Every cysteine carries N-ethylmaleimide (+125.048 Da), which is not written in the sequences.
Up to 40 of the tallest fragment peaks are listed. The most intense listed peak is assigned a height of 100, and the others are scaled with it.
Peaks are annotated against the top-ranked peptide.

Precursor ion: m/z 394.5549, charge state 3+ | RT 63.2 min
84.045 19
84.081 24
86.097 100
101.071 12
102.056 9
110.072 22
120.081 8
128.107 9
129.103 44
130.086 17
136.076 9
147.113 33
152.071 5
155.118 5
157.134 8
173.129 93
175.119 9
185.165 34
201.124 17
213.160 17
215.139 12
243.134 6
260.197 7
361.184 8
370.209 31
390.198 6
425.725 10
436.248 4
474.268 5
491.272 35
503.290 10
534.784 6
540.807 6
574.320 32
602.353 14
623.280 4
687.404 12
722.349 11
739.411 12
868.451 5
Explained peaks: 147.113 y1 +K, 260.197 y2 +I, 602.353 y5 +DQV, 739.411 y6 +H, 370.209 y6^2, 868.451 y7 +E, 491.272 y8^2 +L, 540.807 y9^2 +V, 201.124 b2 +TV, 129.103 y1-H2O, 130.086 y1-NH3, 425.725 y7-H2O^2, 173.129 a2, 185.165 internal-VL-CO, 213.160 internal-VL, 215.139 internal-LE-CO, 243.134 internal-LE, 84.045 E-H2O immonium, 84.081 K-NH3 immonium, 86.097 L/I immonium, 101.071 Q immonium, 102.056 E immonium, 110.072 H immonium
Best hit: TVLEHDQVIK [very high]
Mods: none | Elemental formula: C52H88N14O17 | Bonds covered: 7 of 9 | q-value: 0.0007 | Source protein: RE33408p (egl, Q7YU43) | Position in protein: 604-613 | Taxon: Drosophila melanogaster

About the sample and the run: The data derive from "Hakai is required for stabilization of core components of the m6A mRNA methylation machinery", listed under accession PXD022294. Species of origin: Drosophila melanogaster. The sample: strain: S2R+; material: cells; genotype: control knockdown (lacZ dsRNA). The sample was digested using trypsin. Instrument: Q Exactive Plus, HCD.